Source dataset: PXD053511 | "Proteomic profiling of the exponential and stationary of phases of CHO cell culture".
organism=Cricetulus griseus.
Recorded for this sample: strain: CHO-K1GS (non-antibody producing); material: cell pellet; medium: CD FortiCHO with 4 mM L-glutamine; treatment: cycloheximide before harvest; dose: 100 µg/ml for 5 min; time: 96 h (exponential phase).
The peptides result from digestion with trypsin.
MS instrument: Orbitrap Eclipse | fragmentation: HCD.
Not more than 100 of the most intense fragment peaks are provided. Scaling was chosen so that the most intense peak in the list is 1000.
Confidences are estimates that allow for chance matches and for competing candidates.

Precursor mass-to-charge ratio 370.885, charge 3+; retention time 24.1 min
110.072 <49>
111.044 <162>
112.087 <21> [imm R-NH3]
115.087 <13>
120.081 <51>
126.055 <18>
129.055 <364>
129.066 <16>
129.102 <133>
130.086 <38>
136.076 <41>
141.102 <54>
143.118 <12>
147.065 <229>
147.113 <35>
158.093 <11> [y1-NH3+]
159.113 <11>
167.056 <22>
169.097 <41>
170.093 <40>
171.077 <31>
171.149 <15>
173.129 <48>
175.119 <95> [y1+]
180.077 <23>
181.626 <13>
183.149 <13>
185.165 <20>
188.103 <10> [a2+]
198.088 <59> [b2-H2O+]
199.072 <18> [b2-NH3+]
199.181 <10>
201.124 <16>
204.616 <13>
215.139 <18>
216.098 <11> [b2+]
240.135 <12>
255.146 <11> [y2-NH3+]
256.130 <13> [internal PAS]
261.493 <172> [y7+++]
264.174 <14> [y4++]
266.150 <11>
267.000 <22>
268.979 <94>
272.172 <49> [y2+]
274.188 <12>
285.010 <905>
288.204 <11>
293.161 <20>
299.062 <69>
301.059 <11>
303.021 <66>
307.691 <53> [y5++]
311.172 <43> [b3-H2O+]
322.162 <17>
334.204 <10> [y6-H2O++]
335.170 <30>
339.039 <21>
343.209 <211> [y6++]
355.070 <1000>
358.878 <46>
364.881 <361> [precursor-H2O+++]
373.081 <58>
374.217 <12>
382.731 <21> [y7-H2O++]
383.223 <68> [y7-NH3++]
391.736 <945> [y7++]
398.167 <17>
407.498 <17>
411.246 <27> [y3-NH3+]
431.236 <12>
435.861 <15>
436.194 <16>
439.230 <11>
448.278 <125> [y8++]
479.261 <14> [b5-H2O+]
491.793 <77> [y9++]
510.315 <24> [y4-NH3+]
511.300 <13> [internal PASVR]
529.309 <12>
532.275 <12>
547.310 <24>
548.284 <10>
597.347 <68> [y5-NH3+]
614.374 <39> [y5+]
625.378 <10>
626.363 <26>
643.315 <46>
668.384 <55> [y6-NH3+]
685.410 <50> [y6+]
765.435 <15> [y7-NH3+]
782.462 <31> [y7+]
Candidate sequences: {"QSLPASVRPR": "99%"}
Theoretical neutral mass: 1109.6305 Da
Bond coverage: 8 of 9
Species: Cricetulus griseus
Precursor neutral mass: 1109.633 Da
Order not fixed by the main ion series: V7-R8